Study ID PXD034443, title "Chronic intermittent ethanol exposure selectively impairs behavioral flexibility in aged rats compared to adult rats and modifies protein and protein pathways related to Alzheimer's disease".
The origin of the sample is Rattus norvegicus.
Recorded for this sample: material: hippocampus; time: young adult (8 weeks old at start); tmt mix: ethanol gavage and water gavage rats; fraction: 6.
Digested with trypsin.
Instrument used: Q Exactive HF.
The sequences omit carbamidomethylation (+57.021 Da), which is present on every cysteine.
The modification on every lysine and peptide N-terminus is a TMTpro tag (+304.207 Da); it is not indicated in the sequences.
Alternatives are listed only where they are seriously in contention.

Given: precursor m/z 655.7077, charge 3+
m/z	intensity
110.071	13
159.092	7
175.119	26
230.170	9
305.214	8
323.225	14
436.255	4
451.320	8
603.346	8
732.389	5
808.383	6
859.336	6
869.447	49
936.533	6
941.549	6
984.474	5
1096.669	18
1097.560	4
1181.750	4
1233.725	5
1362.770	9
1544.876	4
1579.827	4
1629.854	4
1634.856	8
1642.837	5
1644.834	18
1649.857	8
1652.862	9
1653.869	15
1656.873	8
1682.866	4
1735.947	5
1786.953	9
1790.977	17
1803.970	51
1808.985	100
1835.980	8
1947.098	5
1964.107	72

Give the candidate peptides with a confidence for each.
{"MKLDHELSLDR": "very high"}

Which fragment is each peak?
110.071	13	H immonium
159.092	7	?
175.119	26	y1
230.170	9	?
305.214	8	intact tag
323.225	14	?
436.255	4	b1
451.320	8	?
603.346	8	y5
732.389	5	y6
808.383	6	?
859.336	6	?
869.447	49	y7
936.533	6	?
941.549	6	?
984.474	5	y8
1096.669	18	b4
1097.560	4	y9
1181.750	4	?
1233.725	5	b5
1362.770	9	b6
1544.876	4	b8-H2O
1579.827	4	?
1629.854	4	?
1634.856	8	?
1642.837	5	?
1644.834	18	?
1649.857	8	?
1652.862	9	?
1653.869	15	?
1656.873	8	?
1682.866	4	?
1735.947	5	?
1786.953	9	?
1790.977	17	?
1803.970	51	?
1808.985	100	?
1835.980	8	?
1947.098	5	?
1964.107	72	?

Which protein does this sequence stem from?
Dmx-like 2 (Dmxl2, F1M3W5), residues 444 to 454; it is shared, with other genes numbering 1.

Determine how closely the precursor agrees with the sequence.
Calculated m/z 655.7076 implies an error of +0.1 ppm.